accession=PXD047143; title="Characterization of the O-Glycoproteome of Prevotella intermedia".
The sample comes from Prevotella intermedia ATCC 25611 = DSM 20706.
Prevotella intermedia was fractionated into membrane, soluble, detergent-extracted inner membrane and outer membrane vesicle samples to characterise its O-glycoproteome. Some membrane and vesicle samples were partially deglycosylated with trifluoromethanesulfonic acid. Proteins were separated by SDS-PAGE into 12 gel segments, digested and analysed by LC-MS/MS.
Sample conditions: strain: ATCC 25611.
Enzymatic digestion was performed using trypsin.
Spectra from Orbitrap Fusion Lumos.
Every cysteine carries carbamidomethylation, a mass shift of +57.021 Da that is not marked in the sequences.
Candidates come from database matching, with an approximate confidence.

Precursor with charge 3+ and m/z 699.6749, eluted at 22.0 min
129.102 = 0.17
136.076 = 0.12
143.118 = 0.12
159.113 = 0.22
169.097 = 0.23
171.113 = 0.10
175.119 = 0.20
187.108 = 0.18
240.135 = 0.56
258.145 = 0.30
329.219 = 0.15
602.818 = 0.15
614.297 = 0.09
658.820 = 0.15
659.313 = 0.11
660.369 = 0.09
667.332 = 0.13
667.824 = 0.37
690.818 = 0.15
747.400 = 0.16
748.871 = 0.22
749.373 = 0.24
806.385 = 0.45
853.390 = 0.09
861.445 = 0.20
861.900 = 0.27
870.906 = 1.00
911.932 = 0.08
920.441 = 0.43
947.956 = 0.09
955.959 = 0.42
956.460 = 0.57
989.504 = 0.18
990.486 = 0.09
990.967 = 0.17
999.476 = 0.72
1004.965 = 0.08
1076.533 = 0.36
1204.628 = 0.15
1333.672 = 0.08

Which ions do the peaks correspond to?
175.12 → y1
660.37 → y5
747.40 → y6
861.45 → y7
989.50 → y8
1076.53 → y9
1204.63 → y10
602.82 → y10^2
1333.67 → y11
748.87 → y12^2
806.39 → y13^2
870.91 → y14^2
920.44 → y15^2
955.96 → y16^2
999.48 → y17^2
187.11 → b2
258.15 → b3
658.82 → y11-NH3^2
861.90 → y14-H2O^2
911.93 → y15-NH3^2
990.97 → y17-NH3^2
169.10 → b2-H2O
240.14 → b3-H2O
159.11 → a2
143.12 → int. AV-CO
171.11 → int. AV
136.08 → immonium Y
749.37 → y12^2 isotope
956.46 → y16^2 isotope

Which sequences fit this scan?
  VSAVEDYEKSQNSEEVKR (confident)

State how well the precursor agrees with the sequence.
Computed m/z 699.6747, giving +0.3 ppm error.